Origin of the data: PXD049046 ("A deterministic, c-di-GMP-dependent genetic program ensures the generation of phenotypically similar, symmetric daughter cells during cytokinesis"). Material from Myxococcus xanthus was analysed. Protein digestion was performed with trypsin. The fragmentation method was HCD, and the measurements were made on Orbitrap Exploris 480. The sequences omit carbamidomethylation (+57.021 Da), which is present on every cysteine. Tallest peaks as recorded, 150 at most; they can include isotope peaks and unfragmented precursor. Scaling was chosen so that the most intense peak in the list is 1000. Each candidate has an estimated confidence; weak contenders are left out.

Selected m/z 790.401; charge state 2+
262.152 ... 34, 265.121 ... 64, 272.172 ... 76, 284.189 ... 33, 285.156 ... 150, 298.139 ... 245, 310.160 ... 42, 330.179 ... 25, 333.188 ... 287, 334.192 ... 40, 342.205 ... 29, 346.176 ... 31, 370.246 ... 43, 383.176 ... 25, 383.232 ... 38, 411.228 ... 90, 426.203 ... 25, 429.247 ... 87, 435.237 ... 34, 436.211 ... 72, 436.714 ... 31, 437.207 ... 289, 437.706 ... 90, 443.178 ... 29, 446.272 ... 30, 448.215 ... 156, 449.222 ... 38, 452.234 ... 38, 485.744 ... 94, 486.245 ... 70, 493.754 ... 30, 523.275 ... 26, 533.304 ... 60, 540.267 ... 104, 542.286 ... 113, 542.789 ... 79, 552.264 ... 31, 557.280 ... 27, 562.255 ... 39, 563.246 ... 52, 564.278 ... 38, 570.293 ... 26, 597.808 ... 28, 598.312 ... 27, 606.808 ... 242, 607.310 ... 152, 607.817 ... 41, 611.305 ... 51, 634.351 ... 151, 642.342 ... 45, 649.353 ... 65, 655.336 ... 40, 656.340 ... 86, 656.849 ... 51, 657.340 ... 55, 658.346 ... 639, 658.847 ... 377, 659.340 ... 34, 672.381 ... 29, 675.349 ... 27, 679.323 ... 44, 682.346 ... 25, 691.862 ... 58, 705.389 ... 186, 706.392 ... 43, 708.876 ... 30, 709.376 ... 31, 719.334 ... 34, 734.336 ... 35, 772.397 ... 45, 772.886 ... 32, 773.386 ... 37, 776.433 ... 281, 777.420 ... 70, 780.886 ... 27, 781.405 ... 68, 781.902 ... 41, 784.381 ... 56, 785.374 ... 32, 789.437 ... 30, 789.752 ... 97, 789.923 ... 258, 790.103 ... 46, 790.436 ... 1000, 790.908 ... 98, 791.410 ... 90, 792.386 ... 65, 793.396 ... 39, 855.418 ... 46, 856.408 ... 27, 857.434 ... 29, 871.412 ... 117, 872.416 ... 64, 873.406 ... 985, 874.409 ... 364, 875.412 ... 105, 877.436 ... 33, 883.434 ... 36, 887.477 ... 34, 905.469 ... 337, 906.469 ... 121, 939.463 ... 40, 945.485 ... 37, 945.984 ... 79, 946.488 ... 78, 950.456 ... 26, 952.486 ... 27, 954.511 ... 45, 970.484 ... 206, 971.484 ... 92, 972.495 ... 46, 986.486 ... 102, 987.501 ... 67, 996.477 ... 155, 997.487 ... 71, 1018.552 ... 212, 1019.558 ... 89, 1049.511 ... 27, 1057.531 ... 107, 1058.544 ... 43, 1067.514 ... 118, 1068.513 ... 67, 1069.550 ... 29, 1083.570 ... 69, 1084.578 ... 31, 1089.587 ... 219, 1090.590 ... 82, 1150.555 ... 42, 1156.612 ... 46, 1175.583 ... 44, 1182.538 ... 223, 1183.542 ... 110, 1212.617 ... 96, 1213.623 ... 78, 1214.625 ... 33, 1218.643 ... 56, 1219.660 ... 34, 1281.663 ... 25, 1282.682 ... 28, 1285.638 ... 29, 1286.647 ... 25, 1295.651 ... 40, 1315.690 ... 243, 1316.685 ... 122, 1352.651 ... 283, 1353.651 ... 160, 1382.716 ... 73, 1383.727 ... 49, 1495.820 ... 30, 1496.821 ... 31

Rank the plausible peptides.
YTPEALEAATSLASR
Confidence: high

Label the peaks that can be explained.
262.152 y2, 265.121 b2, 298.139 internal PEA, 333.188 y3, 334.192 y3 iso1, 429.247 y4-NH3, 446.272 y4, 533.304 y5, 540.267 internal PEALE, 562.255 b5, 611.305 internal PEALEA, 634.351 y6, 658.346 y13++, 658.847 y13++ iso1, 705.389 y7, 706.392 y7 iso1, 708.876 y14++, 709.376 y14++ iso1, 776.433 y8, 781.405 precursor-H2O++, 781.902 precursor-H2O++ iso1, 905.469 y9, 906.469 y9 iso1, 1018.552 y10, 1019.558 y10 iso1, 1089.587 y11, 1090.590 y11 iso1, 1218.643 y12, 1315.690 y13, 1316.685 y13 iso1
Probable second peptide in the scan: VQGIDAGFIDEYPR, 2+, precursor 790.39. Ions: 272.172 y2, 285.156 b3, 435.237 y3, 564.278 y4, 792.386 y6, 939.463 y7, 996.477 y8, 1067.514 y9, 1182.538 y10, 1352.651 y12